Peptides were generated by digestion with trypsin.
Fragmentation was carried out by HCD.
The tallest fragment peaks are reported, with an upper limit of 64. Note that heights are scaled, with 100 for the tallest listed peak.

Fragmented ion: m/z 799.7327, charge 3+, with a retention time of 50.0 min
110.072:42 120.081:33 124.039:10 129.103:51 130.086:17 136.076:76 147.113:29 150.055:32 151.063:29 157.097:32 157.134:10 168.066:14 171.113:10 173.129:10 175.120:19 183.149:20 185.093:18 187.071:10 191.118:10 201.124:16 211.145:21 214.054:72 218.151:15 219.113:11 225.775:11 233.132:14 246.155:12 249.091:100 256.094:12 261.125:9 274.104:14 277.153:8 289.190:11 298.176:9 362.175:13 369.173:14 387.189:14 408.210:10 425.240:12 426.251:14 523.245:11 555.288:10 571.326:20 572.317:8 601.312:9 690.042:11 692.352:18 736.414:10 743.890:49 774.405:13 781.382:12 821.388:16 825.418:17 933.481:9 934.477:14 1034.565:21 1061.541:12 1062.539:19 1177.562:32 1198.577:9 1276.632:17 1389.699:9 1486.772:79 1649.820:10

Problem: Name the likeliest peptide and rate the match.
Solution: {"TM[Oxidation]LGESLYPLVDQLEHEHAAK": "high"}

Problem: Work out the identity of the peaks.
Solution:
110.07 immonium H
129.10 y1-H2O
130.09 y1-NH3
136.08 immonium Y
147.11 y1
171.11 int. LG
183.15 int. PL-CO
185.09 b2-CH4SO
187.07 int. GE
201.12 y2-NH3
211.15 int. PL
218.15 y2
249.09 b2
256.09 int. GES-H2O
261.13 int. YP
274.10 int. GES
277.15 int. LY
289.19 y3
298.18 b3-CH4SO
362.18 b3
387.19 int. LGES
425.24 int. PLVD
426.25 y4
555.29 y5
692.35 y6
743.89 y13 2+
821.39 y7
825.42 y14 2+
934.48 y8
1062.54 y9
1177.56 y10
1276.63 y11
1389.70 y12
1486.77 y13
1649.82 y14

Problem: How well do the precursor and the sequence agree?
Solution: Calc. m/z 799.7300, error +3.4 ppm.

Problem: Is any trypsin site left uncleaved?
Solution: There are none.

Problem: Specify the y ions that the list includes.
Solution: y1, y2, y3, y4, y5, y6, y7, y8, y9, y10, y11, y12, y13 and y14.